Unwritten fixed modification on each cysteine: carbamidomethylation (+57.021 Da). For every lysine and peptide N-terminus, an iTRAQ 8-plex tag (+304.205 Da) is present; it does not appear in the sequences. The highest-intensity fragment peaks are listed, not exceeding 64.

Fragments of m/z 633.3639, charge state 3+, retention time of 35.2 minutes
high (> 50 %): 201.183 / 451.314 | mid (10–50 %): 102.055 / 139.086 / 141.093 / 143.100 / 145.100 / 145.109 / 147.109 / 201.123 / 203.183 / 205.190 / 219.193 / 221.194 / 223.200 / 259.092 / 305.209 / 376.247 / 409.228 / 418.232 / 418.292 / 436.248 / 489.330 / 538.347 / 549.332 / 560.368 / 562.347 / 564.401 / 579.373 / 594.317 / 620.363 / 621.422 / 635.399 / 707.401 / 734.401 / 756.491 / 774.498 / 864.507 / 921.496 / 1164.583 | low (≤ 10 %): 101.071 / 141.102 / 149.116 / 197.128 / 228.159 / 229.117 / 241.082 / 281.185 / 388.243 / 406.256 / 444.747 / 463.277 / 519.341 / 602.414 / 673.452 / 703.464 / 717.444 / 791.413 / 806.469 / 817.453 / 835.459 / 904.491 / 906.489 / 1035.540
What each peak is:
451.314 → y1
594.317 → b3
305.209 → tag ion
562.347 → y2-NH3
707.401 → b4
921.496 → b6
864.507 → y5
579.373 → y2
406.256 → b1
806.469 → b5
101.071 → Imm-Q
463.277 → b2
Shortlist:
- TGMIVDLGDLQK 99%
Precursor mass error: -5.5 ppm | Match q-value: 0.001 | Protein match: 6-carboxy-5,6,7,8-tetrahydropterin synthase (MAE_12110, B0JSY9) | Observed mass: 1897.070 Da

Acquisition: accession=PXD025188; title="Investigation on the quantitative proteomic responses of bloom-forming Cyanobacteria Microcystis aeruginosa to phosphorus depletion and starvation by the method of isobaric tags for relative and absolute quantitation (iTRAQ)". This sample is of Microcystis aeruginosa origin. Sample details: strain: FACHB-905; material: cells; medium: BG-11 with varied phosphorus; time: 7 days; mixed conditions: phosphorus 5.4 mg/L (2 replicates), 0.054 mg/L (3 replicates), 0 mg/L (3 replicates); fraction: SCX fraction 5. The proteins were cleaved with trypsin. Acquisition: HCD on Q Exactive HF.